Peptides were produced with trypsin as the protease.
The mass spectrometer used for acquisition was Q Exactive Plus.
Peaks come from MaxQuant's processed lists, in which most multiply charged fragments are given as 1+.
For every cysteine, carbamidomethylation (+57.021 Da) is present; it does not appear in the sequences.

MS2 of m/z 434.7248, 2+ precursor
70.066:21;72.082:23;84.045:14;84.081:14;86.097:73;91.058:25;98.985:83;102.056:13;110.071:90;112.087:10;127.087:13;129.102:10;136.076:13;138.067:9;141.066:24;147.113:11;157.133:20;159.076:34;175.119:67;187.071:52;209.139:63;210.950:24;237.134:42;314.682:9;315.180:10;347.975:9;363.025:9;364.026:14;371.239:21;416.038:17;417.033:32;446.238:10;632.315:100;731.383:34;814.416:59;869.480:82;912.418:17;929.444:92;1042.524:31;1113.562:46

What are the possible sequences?
HVWVGDR
Reliability: fairly high, 95%

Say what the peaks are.
632.315 [y5]; 110.071 [Imm-H]; 175.119 [y1]; 209.139 [a2]; 237.134 [b2]; 731.383 [y6]; 72.082 [Imm-V]; 112.087 [Imm-R-NH3]; 446.238 [y4]

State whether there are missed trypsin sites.
Missed sites: 0.

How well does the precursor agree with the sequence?
Computed m/z 434.7248, giving -0.1 ppm error.

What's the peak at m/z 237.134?
The peak at m/z 237.134 is the ion b2, which here means the first 2 residues (HV), charge 1+.